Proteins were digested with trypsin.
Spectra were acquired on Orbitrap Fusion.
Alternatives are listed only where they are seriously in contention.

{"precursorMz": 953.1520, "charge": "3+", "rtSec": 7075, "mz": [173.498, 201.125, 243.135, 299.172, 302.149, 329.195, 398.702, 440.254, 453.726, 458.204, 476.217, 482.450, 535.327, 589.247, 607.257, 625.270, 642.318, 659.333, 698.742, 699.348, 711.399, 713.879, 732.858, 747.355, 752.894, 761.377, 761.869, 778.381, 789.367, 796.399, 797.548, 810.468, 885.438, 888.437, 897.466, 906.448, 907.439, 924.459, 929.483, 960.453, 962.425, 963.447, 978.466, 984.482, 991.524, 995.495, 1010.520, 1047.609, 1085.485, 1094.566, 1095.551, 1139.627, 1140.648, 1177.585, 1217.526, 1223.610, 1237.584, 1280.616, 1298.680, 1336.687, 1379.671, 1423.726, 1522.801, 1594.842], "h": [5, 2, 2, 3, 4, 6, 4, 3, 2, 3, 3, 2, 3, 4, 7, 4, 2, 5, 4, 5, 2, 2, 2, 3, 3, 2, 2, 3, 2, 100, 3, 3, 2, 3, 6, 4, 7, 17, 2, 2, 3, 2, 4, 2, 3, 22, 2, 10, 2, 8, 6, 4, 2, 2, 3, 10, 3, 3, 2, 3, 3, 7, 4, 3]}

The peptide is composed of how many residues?
Length: 29 residues.

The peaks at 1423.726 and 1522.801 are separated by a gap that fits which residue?
Measured gap 99.075 versus residue mass 99.068: a match to valine (V).

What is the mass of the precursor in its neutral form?
It comes to 2856.434 Da, via (m/z − 1.00728) × 3.

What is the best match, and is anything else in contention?
ATFSSMPLAASISAVSLEVAQPGPSEGPR
ID confidence: firm, 99%

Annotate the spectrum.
{"int. SI": 201.125, "int. LE": 243.135, "int. VAQ": 299.172, "b3-H2O+": 302.149, "y3+": 329.195, "y8++": 398.702, "int. PLAAS": 440.254, "y9-H2O++": 453.726, "b5-H2O+": 476.217, "b6-H2O+": 607.257, "b6+": 625.270, "y6+": 642.318, "y7+": 699.348, "y15-H2O++": 752.894, "y8-H2O+": 778.381, "y8+": 796.399, "b9-H2O+": 888.437, "y18++": 897.466, "b9+": 906.448, "y9-NH3+": 907.439, "y9+": 924.459, "y28+++": 929.483, "y10-NH3+": 978.466, "y10+": 995.495, "y11+": 1094.566, "b12+": 1177.585, "y12+": 1223.610, "y13+": 1336.687, "y14+": 1423.726, "y15+": 1522.801}